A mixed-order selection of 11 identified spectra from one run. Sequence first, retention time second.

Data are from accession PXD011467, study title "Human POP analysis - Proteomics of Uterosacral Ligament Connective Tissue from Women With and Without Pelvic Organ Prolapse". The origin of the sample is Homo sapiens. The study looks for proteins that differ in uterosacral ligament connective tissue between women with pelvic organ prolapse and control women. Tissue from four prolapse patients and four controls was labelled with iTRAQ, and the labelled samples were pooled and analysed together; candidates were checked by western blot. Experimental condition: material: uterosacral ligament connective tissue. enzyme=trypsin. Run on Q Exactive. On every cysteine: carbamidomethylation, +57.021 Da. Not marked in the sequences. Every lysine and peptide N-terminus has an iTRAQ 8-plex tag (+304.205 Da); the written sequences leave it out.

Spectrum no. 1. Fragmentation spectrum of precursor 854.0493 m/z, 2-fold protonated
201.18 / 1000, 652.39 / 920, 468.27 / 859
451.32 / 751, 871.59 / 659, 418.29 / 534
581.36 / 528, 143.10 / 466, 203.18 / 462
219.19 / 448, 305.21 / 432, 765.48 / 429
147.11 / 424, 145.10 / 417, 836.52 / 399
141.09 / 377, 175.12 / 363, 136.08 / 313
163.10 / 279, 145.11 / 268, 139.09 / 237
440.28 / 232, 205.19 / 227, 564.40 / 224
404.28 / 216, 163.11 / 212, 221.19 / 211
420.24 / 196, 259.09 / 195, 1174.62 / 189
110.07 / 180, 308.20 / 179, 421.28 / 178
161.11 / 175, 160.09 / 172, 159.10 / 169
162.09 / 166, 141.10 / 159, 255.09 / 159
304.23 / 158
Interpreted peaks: 136.08 [imm(Y)], 305.21 [cleaved tag], 308.20 [internal-PPI], 440.28 [a1], 451.32 [y1], 468.27 [b1], 564.40 [y2], 581.36 [b2], 652.39 [b3], 765.48 [b4], 836.52 [b5], 871.59 [y5]
Sequence: YLAIAPPIIK 0.99
RT: 61.7 min

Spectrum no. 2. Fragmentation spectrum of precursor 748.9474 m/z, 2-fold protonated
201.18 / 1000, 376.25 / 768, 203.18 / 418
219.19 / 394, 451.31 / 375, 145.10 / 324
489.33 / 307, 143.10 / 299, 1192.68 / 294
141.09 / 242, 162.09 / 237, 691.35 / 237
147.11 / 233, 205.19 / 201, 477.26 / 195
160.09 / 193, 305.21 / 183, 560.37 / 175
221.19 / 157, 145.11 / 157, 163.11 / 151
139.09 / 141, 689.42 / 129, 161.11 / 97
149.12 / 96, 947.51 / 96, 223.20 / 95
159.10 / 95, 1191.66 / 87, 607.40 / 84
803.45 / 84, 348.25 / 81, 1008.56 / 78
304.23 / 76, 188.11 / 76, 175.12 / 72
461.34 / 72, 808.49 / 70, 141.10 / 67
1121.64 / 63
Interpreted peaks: 305.21 [cleaved tag], 348.25 [a1], 376.25 [b1], 451.31 [y1], 461.34 [a2], 489.33 [b2], 560.37 [b3], 607.40 [y3], 689.42 [b4], 803.45 [b5], 808.49 [y5], 947.51 [b7], 1008.56 [y7], 1121.64 [y8]
Sequence: ALAENSGVK 0.99
RT: 24.1 min

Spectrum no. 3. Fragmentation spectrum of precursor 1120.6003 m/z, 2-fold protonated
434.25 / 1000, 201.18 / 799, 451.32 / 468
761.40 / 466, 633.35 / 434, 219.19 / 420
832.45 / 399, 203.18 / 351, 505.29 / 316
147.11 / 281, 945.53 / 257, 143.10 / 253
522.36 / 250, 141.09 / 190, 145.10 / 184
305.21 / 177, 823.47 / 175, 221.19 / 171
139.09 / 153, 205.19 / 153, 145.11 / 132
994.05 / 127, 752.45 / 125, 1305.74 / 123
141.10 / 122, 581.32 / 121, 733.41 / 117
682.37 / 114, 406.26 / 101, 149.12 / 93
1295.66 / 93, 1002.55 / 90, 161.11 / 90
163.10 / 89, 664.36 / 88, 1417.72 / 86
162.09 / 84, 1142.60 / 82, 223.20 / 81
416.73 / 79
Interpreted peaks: 305.21 [cleaved tag], 406.26 [a1], 434.25 [b1], 451.32 [y1], 505.29 [b2], 522.36 [y2], 633.35 [b3], 733.41 [a4], 752.45 [y4], 761.40 [b4], 823.47 [y5], 832.45 [b5], 945.53 [b6], 1002.55 [b7], 1142.60 [b9-H2O], 1295.66 [y11], 1417.72 [b12]
Sequence: EAQQALGSAAADATEAK 0.99
RT: 41.7 min

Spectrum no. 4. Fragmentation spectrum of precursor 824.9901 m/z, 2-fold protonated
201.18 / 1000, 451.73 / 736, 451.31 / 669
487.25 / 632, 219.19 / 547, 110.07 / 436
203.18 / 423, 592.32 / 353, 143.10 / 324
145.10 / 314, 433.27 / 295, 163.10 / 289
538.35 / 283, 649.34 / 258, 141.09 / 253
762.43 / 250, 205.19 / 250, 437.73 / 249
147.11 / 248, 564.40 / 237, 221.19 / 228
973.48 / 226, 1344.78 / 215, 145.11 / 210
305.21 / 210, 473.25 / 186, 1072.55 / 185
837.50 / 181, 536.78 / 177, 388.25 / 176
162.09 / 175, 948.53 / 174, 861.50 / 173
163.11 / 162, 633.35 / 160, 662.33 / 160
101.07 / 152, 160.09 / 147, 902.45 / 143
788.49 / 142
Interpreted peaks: 110.07 [imm(H)], 305.21 [cleaved tag], 451.31 [y1], 564.40 [y2], 592.32 [b3], 649.34 [b4], 762.43 [b5], 788.49 [y4], 861.50 [b6], 948.53 [b7]
Sequence: TADGIVSHLK 0.99
RT: 38.6 min

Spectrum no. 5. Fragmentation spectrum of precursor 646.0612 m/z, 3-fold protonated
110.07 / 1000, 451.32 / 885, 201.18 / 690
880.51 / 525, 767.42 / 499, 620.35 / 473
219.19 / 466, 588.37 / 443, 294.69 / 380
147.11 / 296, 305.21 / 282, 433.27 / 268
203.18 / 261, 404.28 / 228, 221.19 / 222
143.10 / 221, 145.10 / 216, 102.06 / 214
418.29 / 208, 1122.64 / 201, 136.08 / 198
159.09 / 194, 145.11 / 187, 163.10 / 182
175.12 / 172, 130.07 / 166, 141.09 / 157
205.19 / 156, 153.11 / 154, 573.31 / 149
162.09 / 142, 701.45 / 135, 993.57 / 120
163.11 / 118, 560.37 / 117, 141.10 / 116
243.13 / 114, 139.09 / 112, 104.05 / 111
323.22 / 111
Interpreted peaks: 102.06 [imm(E)], 110.07 [imm(H)], 243.13 [internal-IE], 294.69 [y2++], 305.21 [cleaved tag], 451.32 [y1], 588.37 [y2], 620.35 [b3], 701.45 [y3], 767.42 [b4], 880.51 [b5], 1122.64 [b7]
Sequence: SLDFLIELLHK 0.99
RT: 90.1 min

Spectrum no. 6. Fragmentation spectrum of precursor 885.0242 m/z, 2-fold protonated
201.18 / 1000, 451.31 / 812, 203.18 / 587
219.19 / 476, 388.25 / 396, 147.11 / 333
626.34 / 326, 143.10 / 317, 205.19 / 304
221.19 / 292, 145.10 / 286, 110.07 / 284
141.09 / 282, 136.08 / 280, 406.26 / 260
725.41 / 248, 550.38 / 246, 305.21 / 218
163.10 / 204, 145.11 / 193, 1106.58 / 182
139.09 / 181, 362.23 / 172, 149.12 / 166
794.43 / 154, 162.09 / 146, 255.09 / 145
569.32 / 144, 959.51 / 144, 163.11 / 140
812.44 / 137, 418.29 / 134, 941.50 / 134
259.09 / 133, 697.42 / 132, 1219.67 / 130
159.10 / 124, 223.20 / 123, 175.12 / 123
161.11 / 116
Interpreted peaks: 136.08 [imm(Y)], 305.21 [cleaved tag], 406.26 [b1], 451.31 [y1], 550.38 [y2], 569.32 [b2], 626.34 [b3], 697.42 [a4], 725.41 [b4], 794.43 [b5-H2O], 812.44 [b5], 941.50 [b6-H2O], 959.51 [b6], 1106.58 [b7], 1219.67 [b8]
Sequence: TYGVSFFLVK 0.99
RT: 67.3 min

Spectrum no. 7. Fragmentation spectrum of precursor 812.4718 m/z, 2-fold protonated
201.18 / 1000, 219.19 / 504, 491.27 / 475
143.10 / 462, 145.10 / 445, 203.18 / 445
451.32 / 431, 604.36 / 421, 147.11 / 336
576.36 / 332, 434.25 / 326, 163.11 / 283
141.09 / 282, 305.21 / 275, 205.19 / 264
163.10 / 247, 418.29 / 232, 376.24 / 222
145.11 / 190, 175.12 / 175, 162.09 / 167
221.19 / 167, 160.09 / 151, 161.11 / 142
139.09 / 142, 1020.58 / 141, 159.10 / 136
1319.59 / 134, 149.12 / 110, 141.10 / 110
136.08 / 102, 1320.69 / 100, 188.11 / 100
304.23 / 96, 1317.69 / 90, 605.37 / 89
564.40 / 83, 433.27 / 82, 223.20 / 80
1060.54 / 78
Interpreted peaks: 305.21 [cleaved tag], 434.25 [b1], 451.32 [y1], 491.27 [b2], 564.40 [y2], 576.36 [a3], 604.36 [b3], 1020.58 [y6], 1060.54 [b7]
Sequence: EGLPTEEIK 0.98
RT: 34.9 min

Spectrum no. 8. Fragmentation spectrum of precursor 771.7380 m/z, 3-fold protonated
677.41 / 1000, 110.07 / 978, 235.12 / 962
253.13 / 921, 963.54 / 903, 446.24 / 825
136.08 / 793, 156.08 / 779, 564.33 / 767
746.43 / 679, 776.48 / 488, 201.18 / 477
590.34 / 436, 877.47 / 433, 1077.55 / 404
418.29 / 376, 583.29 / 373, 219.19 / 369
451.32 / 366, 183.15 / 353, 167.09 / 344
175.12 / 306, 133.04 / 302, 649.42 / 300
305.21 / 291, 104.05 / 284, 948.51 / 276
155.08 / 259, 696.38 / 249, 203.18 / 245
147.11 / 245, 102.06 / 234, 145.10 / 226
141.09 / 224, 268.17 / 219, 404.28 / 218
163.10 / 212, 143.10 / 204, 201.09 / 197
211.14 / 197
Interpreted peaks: 102.06 [imm(E)], 104.05 [imm(M)], 110.07 [imm(H)], 133.04 [imm(C(cam))], 175.12 [y1], 268.17 [internal-PGL], 305.21 [cleaved tag], 418.29 [b1], 446.24 [y4], 583.29 [y5], 590.34 [b3], 696.38 [y6], 746.43 [b5], 877.47 [b6], 948.51 [b7], 963.54 [y9], 1077.55 [b8]
Sequence: LGDVGMAELCPGLLHPSSR 0.99
RT: 61.3 min

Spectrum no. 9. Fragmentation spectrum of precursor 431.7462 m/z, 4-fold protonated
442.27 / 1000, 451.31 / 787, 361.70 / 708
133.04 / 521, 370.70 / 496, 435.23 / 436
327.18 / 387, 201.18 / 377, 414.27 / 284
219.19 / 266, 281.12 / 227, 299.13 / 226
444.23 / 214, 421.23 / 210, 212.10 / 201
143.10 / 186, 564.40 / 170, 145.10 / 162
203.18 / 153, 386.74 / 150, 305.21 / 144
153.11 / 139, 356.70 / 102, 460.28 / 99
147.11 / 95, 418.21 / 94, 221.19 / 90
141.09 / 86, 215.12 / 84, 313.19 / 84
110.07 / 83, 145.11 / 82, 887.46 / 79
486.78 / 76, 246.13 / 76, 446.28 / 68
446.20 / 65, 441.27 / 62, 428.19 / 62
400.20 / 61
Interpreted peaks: 110.07 [imm(H)], 133.04 [imm(C(cam))], 212.10 [internal-PN], 281.12 [internal-PNS-H2O], 299.13 [internal-PNS], 305.21 [cleaved tag], 327.18 [b3++], 361.70 [b4-H2O++], 370.70 [b4++], 414.27 [a1], 435.23 [b5-H2O++], 442.27 [b1], 444.23 [b5++], 451.31 [y1], 564.40 [y2], 887.46 [b5]
Sequence: HPNSFICLK 0.99
RT: 39.4 min

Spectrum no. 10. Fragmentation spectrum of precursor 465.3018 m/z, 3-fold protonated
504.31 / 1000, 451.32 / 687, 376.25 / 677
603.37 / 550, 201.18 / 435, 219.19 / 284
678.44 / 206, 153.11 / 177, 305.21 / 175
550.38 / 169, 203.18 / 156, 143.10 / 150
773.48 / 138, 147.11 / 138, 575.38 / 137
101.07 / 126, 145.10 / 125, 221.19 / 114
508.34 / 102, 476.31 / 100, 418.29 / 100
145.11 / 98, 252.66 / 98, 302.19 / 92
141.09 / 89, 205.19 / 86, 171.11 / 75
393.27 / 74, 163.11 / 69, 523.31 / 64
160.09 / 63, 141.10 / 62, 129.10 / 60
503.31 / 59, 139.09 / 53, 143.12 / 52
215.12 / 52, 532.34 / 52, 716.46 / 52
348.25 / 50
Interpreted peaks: 101.07 [imm(Q)], 143.12 [internal-LG-CO], 171.11 [internal-LG], 305.21 [cleaved tag], 348.25 [a1], 376.25 [b1], 451.32 [y1], 476.31 [a2], 504.31 [b2], 550.38 [y2], 575.38 [a3], 603.37 [b3], 678.44 [y4], 716.46 [b4], 773.48 [b5]
Sequence: AQVLGAVK 0.99
RT: 37.1 min

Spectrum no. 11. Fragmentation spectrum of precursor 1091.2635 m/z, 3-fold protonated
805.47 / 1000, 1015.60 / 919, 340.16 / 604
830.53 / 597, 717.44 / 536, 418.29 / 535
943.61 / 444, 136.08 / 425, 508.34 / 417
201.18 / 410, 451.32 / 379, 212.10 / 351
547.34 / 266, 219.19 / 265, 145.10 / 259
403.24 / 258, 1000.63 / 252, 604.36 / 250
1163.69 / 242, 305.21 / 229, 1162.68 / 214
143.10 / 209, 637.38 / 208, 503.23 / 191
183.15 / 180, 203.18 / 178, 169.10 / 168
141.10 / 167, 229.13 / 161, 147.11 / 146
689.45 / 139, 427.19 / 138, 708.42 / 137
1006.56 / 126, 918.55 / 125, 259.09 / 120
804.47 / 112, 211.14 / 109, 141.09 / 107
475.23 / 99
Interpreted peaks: 136.08 [imm(Y)], 141.10 [internal-PA-CO], 169.10 [internal-PA], 183.15 [internal-PL-CO], 211.14 [internal-PL], 212.10 [internal-PN], 340.16 [internal-PNQ], 403.24 [y5++], 418.29 [b1], 427.19 [internal-SPNQ], 451.32 [y1], 503.23 [internal-PNQY], 508.34 [y2], 547.34 [b2], 604.36 [b3], 637.38 [y3], 689.45 [a4], 708.42 [y4], 717.44 [b4], 805.47 [y5], 830.53 [b5], 918.55 [y6], 943.61 [b6], 1000.63 [b7], 1015.60 [y7], 1162.68 [y8], 1163.69 [b8]
Sequence: LEGLLLGYGSNVSPNQYFPLPAEGK 0.99
RT: 87.3 min